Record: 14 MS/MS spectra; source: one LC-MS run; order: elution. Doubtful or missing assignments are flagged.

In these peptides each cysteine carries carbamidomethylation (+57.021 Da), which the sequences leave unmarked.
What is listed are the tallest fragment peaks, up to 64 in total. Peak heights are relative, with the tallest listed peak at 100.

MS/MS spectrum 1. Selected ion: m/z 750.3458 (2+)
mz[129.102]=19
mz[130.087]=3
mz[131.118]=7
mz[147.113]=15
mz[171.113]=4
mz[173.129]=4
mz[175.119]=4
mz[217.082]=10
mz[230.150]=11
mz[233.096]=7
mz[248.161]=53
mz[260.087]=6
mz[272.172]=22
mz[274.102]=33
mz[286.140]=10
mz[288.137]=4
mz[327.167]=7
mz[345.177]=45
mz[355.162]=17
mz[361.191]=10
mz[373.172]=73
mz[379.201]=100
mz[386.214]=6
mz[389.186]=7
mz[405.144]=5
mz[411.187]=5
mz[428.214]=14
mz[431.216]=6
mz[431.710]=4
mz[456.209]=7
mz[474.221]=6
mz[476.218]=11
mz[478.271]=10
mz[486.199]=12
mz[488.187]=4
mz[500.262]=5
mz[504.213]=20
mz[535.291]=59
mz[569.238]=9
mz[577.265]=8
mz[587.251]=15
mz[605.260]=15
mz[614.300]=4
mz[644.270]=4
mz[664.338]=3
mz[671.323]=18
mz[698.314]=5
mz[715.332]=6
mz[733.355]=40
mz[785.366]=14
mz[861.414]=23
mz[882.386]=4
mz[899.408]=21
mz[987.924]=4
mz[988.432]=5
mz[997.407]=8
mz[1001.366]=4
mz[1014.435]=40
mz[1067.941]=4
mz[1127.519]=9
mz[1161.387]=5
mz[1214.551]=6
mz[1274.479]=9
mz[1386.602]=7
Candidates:
- IGDSLDNNGNNNPR [0.75]
Matched peaks: b4 at 373.172 | a4 at 345.177 | y9 at 1014.435 | y2 at 272.172 | y8 at 899.408 | y6 at 671.323 | b4-H2O at 355.162 | y7 at 785.366 | b3 at 286.140 | y10 at 1127.519 | y9-NH3 at 997.407 | y13 at 1386.602 | internal GDS at 260.087 | y3 at 386.214 | b7 at 715.332 | y11 at 1214.551 | y4 at 500.262 | y5 at 614.300 | b2 at 171.113 | y1 at 175.119 | y8-NH3 at 882.386

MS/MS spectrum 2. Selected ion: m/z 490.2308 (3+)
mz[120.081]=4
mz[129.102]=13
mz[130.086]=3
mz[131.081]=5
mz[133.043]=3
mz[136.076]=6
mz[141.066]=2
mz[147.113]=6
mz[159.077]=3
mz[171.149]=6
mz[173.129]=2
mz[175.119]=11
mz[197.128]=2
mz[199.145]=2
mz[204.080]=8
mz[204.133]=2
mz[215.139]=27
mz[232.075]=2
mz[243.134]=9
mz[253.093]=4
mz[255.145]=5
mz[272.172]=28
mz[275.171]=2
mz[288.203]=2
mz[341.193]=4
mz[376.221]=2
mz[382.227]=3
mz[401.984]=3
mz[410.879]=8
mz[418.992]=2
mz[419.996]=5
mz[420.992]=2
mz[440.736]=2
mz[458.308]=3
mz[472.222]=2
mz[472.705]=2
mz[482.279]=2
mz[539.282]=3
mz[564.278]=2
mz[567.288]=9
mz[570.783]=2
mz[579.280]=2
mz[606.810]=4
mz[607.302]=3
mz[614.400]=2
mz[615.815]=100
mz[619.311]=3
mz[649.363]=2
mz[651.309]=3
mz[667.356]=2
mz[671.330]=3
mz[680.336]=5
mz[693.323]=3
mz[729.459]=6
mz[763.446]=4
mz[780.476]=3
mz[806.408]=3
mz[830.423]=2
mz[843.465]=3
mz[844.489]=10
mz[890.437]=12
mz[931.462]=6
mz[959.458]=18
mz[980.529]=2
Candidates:
- CAPCHNN(+0.98)GVAVLR [0.70]
- CAPCHN(+0.98)NGVAVLR [0.20]
Matched peaks for the leading candidate: y1 at 175.119 | a2 at 204.080 | y4 at 458.308 | y11^2 at 619.311 | a1 at 133.043 | y8 at 843.465 | y10^2 at 570.783 | y6 at 614.400 | b2 at 232.075 | y9 at 980.529 | y2 at 288.203

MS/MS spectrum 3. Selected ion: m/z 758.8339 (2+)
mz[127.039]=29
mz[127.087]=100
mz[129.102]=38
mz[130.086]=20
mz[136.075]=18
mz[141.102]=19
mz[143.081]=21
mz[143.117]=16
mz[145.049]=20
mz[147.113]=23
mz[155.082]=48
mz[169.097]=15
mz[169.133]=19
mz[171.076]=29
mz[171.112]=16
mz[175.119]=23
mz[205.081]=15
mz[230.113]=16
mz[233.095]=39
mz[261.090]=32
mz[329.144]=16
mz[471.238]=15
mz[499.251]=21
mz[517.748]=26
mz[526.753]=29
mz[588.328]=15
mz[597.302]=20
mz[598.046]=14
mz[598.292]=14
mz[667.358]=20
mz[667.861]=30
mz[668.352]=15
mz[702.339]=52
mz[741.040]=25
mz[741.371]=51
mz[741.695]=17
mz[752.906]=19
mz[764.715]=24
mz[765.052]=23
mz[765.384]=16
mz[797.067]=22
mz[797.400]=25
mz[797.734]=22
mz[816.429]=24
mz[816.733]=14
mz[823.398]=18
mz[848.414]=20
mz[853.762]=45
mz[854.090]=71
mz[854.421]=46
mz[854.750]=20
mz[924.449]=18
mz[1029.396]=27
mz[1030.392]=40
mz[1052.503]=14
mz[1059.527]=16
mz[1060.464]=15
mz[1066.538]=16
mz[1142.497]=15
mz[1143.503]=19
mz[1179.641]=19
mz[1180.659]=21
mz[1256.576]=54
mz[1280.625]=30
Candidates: unknown

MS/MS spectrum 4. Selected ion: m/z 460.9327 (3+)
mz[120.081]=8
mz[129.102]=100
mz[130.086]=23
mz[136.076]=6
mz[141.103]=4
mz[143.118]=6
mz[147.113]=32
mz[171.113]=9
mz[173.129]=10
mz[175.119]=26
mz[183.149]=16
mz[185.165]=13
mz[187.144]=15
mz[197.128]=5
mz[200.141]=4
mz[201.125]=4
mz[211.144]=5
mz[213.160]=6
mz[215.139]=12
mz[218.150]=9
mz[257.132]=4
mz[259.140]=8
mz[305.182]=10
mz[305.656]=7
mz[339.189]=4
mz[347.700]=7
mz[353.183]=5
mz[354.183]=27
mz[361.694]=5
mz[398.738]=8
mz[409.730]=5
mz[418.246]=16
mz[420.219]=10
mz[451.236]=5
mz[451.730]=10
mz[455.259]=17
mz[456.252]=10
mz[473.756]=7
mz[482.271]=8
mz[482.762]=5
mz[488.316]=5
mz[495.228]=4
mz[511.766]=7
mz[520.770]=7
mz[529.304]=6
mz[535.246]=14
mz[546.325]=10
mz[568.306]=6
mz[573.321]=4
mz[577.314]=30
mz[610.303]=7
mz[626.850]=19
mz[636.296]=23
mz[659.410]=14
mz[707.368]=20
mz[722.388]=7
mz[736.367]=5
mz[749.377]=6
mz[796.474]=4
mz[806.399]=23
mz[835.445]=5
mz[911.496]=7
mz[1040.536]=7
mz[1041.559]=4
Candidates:
- KVLQ(+0.98)DHLQLSAK [0.99]
Chemical formula: C61H105N17O19
Calculated mass: 1379.7773 Da
Matched peaks: y1-H2O at 129.102 | y1 at 147.113 | y10^2 at 577.314 | y1-NH3 at 130.086 | y11^2 at 626.850 | parent-NH3^3 at 455.259 | y6 at 659.410 | y5 at 546.325 | y8^2 at 456.252 | y3 at 305.182 | y2 at 218.150 | b8^2 at 482.271 | y7^2 at 398.738 | y8 at 911.496 | y9 at 1040.536 | y9^2 at 520.770 | b6 at 722.388 | y9-H2O^2 at 511.766 | b8-NH3^2 at 473.756 | y5-NH3 at 529.304 | b6^2 at 361.694 | b6-NH3^2 at 353.183 | b2-NH3 at 211.144 | y7 at 796.474 | b10-H2O^2 at 573.321 | y2-NH3 at 201.125 | y2-H2O at 200.141

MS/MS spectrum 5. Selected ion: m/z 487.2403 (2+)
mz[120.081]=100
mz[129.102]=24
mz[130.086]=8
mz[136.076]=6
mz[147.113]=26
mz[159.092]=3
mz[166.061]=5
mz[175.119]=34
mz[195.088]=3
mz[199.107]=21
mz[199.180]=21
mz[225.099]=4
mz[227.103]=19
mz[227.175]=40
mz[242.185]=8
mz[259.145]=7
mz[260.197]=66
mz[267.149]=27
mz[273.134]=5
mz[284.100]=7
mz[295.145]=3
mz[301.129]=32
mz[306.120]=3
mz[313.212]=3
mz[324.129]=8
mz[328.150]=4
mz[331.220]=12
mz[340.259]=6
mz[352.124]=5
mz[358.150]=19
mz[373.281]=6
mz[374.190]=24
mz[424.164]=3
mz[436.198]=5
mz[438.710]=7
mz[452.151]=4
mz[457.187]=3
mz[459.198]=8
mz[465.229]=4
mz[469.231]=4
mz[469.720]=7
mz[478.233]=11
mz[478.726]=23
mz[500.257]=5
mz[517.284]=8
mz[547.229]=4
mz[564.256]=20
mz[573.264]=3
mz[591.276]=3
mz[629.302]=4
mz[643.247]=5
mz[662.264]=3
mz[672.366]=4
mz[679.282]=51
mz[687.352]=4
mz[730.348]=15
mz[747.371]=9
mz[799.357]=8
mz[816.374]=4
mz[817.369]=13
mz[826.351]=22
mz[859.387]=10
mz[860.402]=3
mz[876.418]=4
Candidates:
- PETEGERR [0.99]
Chemical formula: C38H64N14O16
Calculated mass: 972.4625 Da
Matched peaks: y1 at 175.119 | y6^2 at 374.190 | parent-NH3^2 at 478.726 | a2 at 199.107 | b2 at 227.103 | y6-NH3 at 730.348 | y2 at 331.220 | parent-H2O^2 at 478.233 | y7-NH3 at 859.387 | y6 at 747.371 | y4 at 517.284 | b7 at 799.357 | y4^2 at 259.145 | y7^2 at 438.710 | y4-NH3 at 500.257 | b6 at 643.247 | y5-NH3 at 629.302 | b3 at 328.150 | y7 at 876.418 | b4 at 457.187 | y2-H2O at 313.212

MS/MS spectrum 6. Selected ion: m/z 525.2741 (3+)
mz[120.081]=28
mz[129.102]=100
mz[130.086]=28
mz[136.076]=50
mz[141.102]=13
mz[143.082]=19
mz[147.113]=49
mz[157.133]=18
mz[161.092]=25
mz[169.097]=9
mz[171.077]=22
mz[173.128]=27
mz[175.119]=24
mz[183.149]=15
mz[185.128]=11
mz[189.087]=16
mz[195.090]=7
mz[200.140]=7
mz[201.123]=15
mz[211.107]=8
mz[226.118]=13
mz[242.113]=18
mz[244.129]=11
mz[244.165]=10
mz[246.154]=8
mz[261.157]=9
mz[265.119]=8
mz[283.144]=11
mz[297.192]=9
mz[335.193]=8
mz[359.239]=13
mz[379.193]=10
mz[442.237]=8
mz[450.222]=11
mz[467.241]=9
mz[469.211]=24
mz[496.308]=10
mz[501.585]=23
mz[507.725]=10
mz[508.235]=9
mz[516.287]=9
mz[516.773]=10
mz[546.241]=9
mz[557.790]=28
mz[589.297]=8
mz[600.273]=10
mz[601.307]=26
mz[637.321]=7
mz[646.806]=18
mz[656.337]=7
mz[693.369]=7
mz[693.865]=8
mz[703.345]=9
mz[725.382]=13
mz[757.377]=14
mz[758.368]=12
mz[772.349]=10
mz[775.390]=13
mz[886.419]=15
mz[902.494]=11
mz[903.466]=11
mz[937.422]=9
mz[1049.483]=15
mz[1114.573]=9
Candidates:
- STAISPDN(+0.98)KNDIAVK [0.45]
- STAISPDNKN(+0.98)DIAVK [0.40]
Matched peaks for the leading candidate: y1-H2O at 129.102 | y1 at 147.113 | y10^2 at 557.790 | y1-NH3 at 130.086 | y11^2 at 601.307 | a2 at 161.092 | b2-H2O at 171.077 | b3-H2O at 242.113 | b2 at 189.087 | y8 at 902.494 | y10 at 1114.573 | y13^2+i at 693.865 | y13^2 at 693.369

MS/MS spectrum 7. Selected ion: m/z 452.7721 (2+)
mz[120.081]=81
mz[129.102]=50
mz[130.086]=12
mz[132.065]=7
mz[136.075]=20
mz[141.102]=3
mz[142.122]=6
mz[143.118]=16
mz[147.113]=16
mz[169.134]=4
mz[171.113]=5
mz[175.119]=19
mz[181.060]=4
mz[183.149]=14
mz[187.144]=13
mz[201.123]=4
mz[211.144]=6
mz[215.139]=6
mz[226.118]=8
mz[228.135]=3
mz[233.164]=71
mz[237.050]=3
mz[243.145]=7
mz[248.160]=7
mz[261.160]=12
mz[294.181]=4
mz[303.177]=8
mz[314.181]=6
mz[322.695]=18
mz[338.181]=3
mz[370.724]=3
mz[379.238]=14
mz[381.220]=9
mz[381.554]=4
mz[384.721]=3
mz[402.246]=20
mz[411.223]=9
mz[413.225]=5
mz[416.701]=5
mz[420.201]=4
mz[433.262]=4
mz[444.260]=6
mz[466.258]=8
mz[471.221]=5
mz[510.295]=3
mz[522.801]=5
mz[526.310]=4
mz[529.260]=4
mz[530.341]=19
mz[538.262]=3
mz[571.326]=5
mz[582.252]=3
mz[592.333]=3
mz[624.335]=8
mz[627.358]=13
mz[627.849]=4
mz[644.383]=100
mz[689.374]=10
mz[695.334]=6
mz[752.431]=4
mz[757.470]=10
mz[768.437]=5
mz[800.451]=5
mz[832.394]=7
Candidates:
- FINKVQR [0.99]
Chemical formula: C41H69N13O10
Calculated mass: 903.5290 Da
Matched peaks: y5 at 644.383 | immonium F at 120.081 | a2 at 233.164 | y3 at 402.246 | y1 at 175.119 | y4 at 530.341 | y5^2 at 322.695 | y6^2 at 379.238 | y5-NH3 at 627.358 | b2 at 261.160 | y6 at 757.470 | y2 at 303.177 | internal NK at 243.145 | y5-NH3^2 at 314.181 | parent-NH3^2 at 444.260 | internal IN at 228.135 | y6-NH3^2 at 370.724

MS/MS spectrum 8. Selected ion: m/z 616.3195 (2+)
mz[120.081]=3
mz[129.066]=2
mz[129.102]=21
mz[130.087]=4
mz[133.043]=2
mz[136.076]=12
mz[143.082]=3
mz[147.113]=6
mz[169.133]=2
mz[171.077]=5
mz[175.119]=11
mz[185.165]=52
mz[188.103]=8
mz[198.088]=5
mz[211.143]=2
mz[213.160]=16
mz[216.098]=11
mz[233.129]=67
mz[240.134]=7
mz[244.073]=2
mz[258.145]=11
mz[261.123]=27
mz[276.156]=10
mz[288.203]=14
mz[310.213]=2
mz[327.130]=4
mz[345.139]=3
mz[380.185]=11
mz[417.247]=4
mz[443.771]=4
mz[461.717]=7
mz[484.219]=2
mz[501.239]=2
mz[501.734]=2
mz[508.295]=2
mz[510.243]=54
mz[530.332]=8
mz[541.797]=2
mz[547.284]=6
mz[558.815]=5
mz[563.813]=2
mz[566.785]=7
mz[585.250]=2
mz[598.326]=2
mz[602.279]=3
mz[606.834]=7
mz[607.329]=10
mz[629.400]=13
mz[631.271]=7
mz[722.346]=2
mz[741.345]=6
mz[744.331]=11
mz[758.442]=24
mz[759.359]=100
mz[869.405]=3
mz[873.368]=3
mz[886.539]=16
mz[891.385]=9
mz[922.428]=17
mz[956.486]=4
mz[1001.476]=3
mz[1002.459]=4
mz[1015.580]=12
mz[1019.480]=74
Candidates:
- VLPYPDRDEK [0.99]
Chemical formula: C55H86N14O18
Calculated mass: 1230.6245 Da
Matched peaks: y6 at 759.359 | y8 at 1019.480 | internal PY-CO at 233.129 | y8^2 at 510.243 | a2 at 185.165 | internal PY at 261.123 | y1-H2O at 129.102 | y7 at 922.428 | b2 at 213.160 | immonium Y at 136.076 | y6^2 at 380.185 | internal PYPDRD at 744.331 | y2-H2O at 258.145 | y2 at 276.156 | y7^2 at 461.717 | y9^2 at 566.785 | y1 at 147.113 | y4 at 547.284 | y6-H2O at 741.345 | b8 at 956.486 | y1-NH3 at 130.087 | y8-NH3 at 1002.459 | y8-H2O at 1001.476 | y8-H2O^2 at 501.239 | b3 at 310.213 | internal PDRD at 484.219 | internal LP at 211.143 | y8-NH3^2 at 501.734

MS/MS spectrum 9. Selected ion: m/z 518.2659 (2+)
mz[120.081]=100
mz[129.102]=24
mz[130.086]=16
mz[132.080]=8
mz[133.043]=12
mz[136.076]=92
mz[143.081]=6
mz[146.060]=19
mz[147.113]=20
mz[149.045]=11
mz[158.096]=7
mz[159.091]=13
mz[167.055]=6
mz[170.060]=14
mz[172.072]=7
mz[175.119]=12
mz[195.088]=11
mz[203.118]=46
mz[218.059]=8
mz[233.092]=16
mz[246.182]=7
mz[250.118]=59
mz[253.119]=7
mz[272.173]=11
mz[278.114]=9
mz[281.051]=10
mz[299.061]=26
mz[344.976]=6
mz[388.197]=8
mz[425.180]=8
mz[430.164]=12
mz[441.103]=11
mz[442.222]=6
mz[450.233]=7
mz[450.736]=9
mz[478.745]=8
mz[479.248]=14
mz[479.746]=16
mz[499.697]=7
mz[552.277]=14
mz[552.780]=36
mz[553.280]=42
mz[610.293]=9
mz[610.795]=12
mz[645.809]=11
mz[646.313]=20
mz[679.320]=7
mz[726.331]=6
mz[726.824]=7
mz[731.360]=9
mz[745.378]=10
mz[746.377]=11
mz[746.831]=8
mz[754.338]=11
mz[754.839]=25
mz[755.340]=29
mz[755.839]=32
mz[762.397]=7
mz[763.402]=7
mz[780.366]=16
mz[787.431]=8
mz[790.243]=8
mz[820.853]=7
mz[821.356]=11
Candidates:
- AAITSWW(+15.99)GK [0.30]
- AAITSW(+15.99)WGK [0.10]
Matched peaks for the leading candidate: y1-H2O at 129.102 | y1 at 147.113 | y1-NH3 at 130.086 | y6 at 780.366 | immonium W at 159.091 | y3-H2O at 388.197 | y5 at 679.320 | b2 at 143.081

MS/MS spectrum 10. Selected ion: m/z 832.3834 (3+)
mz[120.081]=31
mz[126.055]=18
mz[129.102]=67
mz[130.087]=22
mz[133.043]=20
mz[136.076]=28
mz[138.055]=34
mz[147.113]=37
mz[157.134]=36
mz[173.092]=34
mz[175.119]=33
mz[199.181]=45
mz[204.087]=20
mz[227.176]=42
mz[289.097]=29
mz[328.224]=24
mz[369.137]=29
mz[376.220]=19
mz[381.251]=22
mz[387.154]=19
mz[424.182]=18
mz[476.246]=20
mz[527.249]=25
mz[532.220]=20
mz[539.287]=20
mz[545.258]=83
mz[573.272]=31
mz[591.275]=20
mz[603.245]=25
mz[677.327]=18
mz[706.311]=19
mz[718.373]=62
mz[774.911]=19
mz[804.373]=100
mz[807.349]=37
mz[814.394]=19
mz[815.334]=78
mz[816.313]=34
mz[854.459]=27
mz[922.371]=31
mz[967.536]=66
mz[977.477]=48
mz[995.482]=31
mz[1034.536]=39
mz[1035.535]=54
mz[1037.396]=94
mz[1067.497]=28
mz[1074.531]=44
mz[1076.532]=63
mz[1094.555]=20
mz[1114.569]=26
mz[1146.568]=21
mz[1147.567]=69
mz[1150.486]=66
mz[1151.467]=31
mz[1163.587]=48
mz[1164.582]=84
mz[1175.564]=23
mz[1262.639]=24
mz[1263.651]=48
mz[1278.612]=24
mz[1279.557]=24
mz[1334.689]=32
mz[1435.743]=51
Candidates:
- ALQNRVDGLM(+15.99)TEIDDTDDNNTK as its M+1 isotope [0.99]
Chemical formula: C99H164N30O43S
Calculated mass: 2493.1289 Da
Matched peaks: y9 at 1037.396 | y1-H2O at 129.102 | y10 at 1150.486 | b9 at 967.536 | y1 at 147.113 | y7 at 807.349 | a2 at 157.134 | y3-NH3^2 at 173.092 | y8 at 922.371 | b8 at 854.459 | b10 at 1114.569 | y1-NH3 at 130.087 | y4 at 476.246 | y5 at 591.275

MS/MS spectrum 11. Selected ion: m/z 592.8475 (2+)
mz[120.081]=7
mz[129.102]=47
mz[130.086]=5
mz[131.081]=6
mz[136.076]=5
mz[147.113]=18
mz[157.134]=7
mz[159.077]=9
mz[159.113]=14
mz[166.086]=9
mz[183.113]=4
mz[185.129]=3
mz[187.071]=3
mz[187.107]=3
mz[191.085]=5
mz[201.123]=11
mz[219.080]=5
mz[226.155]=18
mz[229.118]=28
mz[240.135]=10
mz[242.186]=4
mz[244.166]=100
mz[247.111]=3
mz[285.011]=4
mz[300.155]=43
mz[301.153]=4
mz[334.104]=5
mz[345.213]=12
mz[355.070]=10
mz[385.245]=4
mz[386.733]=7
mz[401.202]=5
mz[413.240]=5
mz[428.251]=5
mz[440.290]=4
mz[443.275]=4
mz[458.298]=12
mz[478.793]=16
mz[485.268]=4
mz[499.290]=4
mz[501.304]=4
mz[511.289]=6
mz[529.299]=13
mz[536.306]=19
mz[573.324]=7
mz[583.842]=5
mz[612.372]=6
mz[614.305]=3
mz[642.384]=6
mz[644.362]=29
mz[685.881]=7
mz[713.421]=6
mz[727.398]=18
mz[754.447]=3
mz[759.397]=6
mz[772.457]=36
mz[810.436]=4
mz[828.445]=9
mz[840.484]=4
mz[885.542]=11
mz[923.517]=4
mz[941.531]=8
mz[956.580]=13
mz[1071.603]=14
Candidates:
- IDALKADITPK [0.99]
Chemical formula: C53H93N13O17
Calculated mass: 1183.6812 Da
Matched peaks: y2 at 244.166 | y1-H2O at 129.102 | b3 at 300.155 | y7 at 772.457 | y6 at 644.362 | b2 at 229.118 | y10^2 at 536.306 | y1 at 147.113 | b7 at 727.398 | y2-H2O at 226.155 | y9^2 at 478.793 | y10 at 1071.603 | y9 at 956.580 | y3 at 345.213 | y4 at 458.298 | y8 at 885.542 | a2 at 201.123 | internal DA-CO at 159.077 | b9 at 941.531 | y7^2 at 386.733 | internal AL-CO at 157.134 | y5 at 573.324 | b6 at 612.372 | internal ADIT at 401.202 | parent-H2O^2 at 583.842 | b4 at 413.240 | y1-NH3 at 130.086 | internal DALK at 428.251 | a4 at 385.245 | b9-H2O at 923.517 | y8^2 at 443.275 | y4-H2O at 440.290 | b8 at 840.484 | internal LK at 242.186 | internal DA at 187.071 | y7-H2O at 754.447 | internal AL at 185.129

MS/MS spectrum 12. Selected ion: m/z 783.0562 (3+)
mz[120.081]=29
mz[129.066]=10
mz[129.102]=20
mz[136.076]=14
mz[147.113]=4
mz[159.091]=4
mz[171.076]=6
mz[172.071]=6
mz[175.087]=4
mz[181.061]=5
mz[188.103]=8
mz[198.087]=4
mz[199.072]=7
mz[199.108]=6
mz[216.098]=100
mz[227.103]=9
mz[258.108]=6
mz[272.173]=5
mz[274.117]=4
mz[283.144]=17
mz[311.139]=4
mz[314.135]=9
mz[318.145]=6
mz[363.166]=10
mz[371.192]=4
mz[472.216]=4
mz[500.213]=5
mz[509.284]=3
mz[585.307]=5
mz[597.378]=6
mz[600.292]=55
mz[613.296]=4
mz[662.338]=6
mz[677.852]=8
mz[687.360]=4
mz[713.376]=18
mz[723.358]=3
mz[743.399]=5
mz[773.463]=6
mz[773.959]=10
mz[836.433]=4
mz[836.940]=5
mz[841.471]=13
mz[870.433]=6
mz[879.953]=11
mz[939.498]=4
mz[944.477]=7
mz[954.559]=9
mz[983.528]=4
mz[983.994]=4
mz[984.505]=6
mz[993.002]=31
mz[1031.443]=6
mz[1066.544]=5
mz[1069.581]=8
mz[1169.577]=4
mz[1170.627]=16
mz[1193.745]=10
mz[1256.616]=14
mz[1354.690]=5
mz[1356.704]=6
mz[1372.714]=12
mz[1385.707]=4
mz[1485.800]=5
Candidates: unidentified

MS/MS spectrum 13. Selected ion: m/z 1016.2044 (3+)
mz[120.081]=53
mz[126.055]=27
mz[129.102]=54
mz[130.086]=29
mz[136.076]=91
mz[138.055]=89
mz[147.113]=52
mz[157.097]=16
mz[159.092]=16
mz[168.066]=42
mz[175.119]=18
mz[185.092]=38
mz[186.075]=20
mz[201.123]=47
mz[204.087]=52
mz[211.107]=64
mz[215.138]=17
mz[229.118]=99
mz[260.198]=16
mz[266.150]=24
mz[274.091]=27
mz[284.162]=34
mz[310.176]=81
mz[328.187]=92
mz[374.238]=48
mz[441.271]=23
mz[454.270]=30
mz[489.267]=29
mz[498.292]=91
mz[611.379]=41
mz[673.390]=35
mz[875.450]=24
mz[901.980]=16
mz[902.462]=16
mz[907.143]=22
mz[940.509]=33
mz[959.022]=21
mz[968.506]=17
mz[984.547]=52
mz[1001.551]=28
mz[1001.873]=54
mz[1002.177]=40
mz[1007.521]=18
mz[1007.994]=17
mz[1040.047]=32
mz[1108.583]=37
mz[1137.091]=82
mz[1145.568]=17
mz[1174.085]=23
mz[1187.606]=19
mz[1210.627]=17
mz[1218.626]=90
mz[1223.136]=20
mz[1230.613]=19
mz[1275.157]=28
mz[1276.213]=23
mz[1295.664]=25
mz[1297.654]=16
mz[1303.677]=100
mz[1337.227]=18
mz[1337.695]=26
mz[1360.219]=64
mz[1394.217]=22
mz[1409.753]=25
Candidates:
- (+26.02)-TTVLGLYGHYIRPQVGNYLSDAIDNIK [0.90]
Calculated mass: 3045.5924 Da
Matched peaks: y23^2 at 1303.677 | b2 at 229.118 | b3 at 328.187 | immonium Y at 136.076 | b5 at 498.292 | y21^2 at 1218.626 | y20^2 at 1137.091 | b3-H2O at 310.176 | b2-H2O at 211.107 | y24^2 at 1360.219 | y1-H2O at 129.102 | y1 at 147.113 | y3 at 374.238 | a2 at 201.123 | b6 at 611.379 | y19^2 at 1108.583 | y6 at 673.390 | y18^2 at 1040.047 | y4 at 489.267 | y1-NH3 at 130.086 | y22^2 at 1275.157 | y25^2 at 1409.753 | y8 at 875.450 | b4 at 441.271 | y24^3 at 907.143 | b25^2 at 1394.217 | b22^2 at 1223.136 | b21^2 at 1187.606 | y2 at 260.198 | internal VG at 157.097 | y16^2 at 901.980

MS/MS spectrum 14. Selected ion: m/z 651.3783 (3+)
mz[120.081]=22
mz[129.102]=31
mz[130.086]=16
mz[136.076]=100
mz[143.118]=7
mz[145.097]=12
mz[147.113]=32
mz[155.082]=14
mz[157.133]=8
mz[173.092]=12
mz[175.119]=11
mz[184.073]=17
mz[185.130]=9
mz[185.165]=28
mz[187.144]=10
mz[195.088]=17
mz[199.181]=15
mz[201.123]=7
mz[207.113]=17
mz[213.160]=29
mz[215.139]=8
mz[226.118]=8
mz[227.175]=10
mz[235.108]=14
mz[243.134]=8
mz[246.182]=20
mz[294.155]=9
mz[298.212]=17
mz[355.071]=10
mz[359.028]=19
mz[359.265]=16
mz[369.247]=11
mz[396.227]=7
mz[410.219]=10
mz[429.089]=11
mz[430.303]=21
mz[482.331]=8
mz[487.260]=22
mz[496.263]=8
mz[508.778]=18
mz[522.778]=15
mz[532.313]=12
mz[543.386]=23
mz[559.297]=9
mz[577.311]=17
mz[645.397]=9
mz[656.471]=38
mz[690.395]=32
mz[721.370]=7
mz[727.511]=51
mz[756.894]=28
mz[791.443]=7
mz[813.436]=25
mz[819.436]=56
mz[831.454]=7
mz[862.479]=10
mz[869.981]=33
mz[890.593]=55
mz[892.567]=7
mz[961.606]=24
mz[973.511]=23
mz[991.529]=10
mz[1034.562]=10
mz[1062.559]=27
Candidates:
- VLLLAEVYQFLETTRR as its M+1 isotope [0.70]
Matched peaks: immonium Y at 136.076 | y14^2 at 869.981 | b2 at 213.160 | a2 at 185.165 | y12^2 at 756.894 | y13^2 at 813.436 | immonium F at 120.081 | internal LLA at 298.212 | y1 at 175.119 | y11^2 at 721.370

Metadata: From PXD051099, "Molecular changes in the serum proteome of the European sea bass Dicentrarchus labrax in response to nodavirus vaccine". The material is from Dicentrarchus labrax. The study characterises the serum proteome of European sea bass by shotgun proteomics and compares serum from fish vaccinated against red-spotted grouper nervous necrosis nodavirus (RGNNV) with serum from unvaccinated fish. Digestion protease: trypsin. Instrument for these spectra: Orbitrap Exploris 480.